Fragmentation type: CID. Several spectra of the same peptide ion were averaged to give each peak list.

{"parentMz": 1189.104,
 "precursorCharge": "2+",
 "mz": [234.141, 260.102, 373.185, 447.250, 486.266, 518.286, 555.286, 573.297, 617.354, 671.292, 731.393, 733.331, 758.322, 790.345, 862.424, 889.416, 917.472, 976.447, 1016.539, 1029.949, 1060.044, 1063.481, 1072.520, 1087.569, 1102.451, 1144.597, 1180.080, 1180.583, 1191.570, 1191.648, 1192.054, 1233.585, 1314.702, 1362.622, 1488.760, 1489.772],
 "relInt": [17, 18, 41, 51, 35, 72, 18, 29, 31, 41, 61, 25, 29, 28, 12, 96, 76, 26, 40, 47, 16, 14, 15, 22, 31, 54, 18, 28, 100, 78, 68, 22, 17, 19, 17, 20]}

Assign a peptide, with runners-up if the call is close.
VC(+57.02)LLSC(+57.02)GVSSGLGAVWNVANVSK, probability 0.99

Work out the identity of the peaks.
234.14 (y2) | 260.10 (b2) | 373.19 (b3) | 447.25 (y4) | 486.27 (b4) | 518.29 (y5) | 555.29 (b5-H2O) | 573.30 (b5) | 617.35 (y6) | 731.39 (y7) | 733.33 (b6) | 790.35 (b7) | 889.42 (b8) | 917.47 (y8) | 976.45 (b9) | 1016.54 (y9) | 1063.48 (b10) | 1087.57 (y10) | 1144.60 (y11) | 1180.08 (prec-H2O^2) | 1180.58 (prec-NH3^2) | 1233.59 (b12) | 1314.70 (y13) | 1488.76 (y15) | 1489.77 (y15 13C)

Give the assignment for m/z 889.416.
The signal at m/z 889.416 corresponds to b8, namely the first 8 residues (VCLLSCGV), charge 1+.

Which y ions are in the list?
y2, y4, y5, y6, y7, y8, y9, y10, y11, y13 and y15.

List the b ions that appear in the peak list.
b2, b3, b4, b5, b6, b7, b8, b9, b10 and b12.